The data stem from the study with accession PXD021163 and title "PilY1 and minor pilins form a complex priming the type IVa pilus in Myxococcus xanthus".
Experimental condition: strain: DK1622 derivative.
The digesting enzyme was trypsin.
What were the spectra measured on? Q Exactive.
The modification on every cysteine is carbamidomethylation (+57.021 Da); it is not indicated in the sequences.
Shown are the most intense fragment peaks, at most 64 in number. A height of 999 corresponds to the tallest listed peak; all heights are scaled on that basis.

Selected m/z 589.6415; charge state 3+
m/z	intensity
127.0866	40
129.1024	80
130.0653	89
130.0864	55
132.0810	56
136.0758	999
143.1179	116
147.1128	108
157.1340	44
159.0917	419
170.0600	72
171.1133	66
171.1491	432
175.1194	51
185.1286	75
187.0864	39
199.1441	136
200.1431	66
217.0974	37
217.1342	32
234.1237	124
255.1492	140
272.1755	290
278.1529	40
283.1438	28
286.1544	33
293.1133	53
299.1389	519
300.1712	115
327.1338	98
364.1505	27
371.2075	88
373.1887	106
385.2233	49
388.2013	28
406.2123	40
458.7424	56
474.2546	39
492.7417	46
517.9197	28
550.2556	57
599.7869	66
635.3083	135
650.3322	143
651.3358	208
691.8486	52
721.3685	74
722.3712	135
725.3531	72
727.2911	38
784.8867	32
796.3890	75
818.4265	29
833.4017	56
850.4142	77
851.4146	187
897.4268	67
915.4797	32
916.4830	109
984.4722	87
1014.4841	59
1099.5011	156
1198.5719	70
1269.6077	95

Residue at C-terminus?
K, lysine.

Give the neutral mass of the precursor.
First m/z − 1.00728, then × 3: 1765.903 Da.

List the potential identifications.
VVWLAVDSTAHNTPEK (confidence 99%)

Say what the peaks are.
m/z 171.1491: a2
m/z 159.0917: immonium W
m/z 1099.5011: y10
m/z 199.1441: b2
m/z 635.3083: y12(2+)
m/z 147.1128: y1
m/z 1269.6077: y12
m/z 371.2075: WLA internal
m/z 984.4722: y9
m/z 129.1024: y1-H2O
m/z 796.3890: y7
m/z 725.3531: y6
m/z 1198.5719: y11
m/z 599.7869: y11(2+)
m/z 550.2556: y10(2+)
m/z 130.0864: y1-NH3
m/z 691.8486: y13(2+)
m/z 385.2233: b3
m/z 492.7417: y9(2+)
m/z 474.2546: y4
m/z 784.8867: y14(2+)
Probably mixed in: YYEAPFQMK (2+, m/z 588.77): y2 278.1529, b2 327.1338, y3 406.2123, y5 650.3322, y6 721.3685, y7 850.4142